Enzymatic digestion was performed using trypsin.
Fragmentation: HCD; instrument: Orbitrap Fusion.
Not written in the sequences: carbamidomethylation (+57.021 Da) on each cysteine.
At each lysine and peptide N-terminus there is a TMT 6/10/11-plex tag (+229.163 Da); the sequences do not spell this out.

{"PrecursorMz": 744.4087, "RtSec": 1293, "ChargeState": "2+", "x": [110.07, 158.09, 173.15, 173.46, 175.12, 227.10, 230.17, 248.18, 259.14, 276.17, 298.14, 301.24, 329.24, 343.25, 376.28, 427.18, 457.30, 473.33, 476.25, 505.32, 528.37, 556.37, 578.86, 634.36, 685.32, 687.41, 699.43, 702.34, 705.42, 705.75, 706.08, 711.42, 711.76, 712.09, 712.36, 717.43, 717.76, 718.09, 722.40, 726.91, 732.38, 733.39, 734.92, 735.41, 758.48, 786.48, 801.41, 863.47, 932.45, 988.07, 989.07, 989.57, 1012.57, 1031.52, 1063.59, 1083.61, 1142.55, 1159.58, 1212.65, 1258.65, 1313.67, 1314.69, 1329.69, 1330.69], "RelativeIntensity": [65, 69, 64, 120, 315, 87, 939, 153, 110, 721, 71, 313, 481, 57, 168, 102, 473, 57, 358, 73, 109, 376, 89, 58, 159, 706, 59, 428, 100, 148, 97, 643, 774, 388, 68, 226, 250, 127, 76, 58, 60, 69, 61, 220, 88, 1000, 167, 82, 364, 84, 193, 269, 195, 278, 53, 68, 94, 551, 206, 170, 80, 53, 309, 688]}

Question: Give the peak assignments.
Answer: 158.09 -> y1-NH3, 175.12 -> y1, 227.10 -> internal PE, 230.17 -> whole tag, 259.14 -> y2-NH3, 276.17 -> y2, 298.14 -> internal PEA, 301.24 -> a1, 329.24 -> b1, 427.18 -> internal PEAE, 457.30 -> b2, 476.25 -> y4, 528.37 -> a3, 556.37 -> b3, 685.32 -> y6-NH3, 687.41 -> b4, 702.34 -> y6, 735.41 -> precursor-H2O 2+, 758.48 -> a5, 786.48 -> b5, 801.41 -> y7, 932.45 -> y8, 1012.57 -> b7, 1031.52 -> y9, 1083.61 -> b8, 1142.55 -> y10-NH3, 1159.58 -> y10, 1212.65 -> b9

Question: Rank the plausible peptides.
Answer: VQVMVPEAETR (confident)

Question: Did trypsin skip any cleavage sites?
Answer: No missed cleavages.